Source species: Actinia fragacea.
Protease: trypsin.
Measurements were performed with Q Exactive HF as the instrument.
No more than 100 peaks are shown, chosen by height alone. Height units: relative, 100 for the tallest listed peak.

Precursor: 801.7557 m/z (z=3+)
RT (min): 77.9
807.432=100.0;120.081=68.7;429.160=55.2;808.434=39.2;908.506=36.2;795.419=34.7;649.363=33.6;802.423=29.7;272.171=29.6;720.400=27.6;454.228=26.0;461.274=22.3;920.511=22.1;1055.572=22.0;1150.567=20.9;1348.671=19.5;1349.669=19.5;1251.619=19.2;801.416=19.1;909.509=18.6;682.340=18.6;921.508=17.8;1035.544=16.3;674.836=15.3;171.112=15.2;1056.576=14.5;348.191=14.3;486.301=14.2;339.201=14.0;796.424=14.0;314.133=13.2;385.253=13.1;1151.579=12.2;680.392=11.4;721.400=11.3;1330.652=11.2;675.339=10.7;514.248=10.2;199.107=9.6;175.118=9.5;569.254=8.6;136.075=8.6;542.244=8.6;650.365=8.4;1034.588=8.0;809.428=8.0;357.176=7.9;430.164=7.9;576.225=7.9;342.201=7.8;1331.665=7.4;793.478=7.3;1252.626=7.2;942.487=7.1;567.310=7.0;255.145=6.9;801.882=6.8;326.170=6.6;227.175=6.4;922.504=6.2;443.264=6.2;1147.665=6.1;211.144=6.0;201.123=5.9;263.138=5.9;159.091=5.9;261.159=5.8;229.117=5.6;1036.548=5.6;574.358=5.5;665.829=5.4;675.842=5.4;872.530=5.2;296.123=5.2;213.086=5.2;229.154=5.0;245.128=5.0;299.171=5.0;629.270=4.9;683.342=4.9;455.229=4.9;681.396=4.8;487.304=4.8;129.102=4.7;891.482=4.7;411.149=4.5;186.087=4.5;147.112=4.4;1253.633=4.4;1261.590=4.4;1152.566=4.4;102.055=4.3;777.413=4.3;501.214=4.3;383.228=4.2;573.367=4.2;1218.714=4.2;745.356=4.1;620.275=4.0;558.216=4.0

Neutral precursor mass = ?
It is 2402.245 Da, since (m/z − 1.00728) × 3 gives that value.

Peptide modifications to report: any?
Modifications to report: none.

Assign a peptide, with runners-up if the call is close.
DPLQDLLLFPTDDISAYTIPR, 0.99

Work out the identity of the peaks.
807.43 (y7), 120.08 (immonium F), 429.16 (PTDD internal), 808.43 (y7 isotope), 908.51 (b8), 795.42 (b7), 649.36 (y5), 272.17 (y2), 720.40 (y6), 454.23 (b4), 920.51 (y8), 1055.57 (b9), 1150.57 (y10), 1348.67 (y12), 1349.67 (y12 isotope), 1251.62 (y11), 909.51 (b8 isotope), 682.34 (b6), 921.51 (y8 isotope), 1035.54 (y9), 674.84 (y12++), 171.11 (PT-CO internal), 1056.58 (b9 isotope), 486.30 (y4), 339.20 (PLQ internal), 796.42 (b7 isotope), 314.13 (PTD internal), 385.25 (y3), 1151.58 (y10 isotope), 680.39 (PLQDLL internal), 721.40 (y6 isotope), 1330.65 (y12-H2O), 675.34 (y12++ isotope), 199.11 (PT internal), 175.12 (y1), 569.25 (b5), 136.08 (immonium Y), 542.24 (PTDDI internal), 650.37 (y5 isotope), 357.18 (LQD internal), 430.16 (PTDD internal isotope), 342.20 (DLL internal), 1331.67 (y12-H2O isotope), 1252.63 (y11 isotope), 567.31 (PLQDL internal), 255.15 (y2-NH3), 326.17 (b3), 227.18 (LL internal), 922.50 (y8 2nd isotope), 211.14 (PL internal), 201.12 (IS internal), 261.16 (LF internal), 229.12 (DL internal), 1036.55 (y9 isotope), 665.83 (y12-H2O++), 675.84 (y12++ 2nd isotope), 296.12 (PTD-H2O internal), 213.09 (b2), 245.13 (FP internal), 629.27 (PTDDIS internal), 683.34 (b6 isotope), 455.23 (b4 isotope), 681.40 (PLQDLL internal isotope), 487.30 (y4 isotope), 891.48 (b8-NH3), 1253.63 (y11 2nd isotope), 777.41 (b7-H2O)

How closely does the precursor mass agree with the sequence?
The calculated m/z comes out at 801.7529, for an error of +3.5 ppm.

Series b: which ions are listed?
b2, b3, b4, b5, b6, b7, b8 and b9.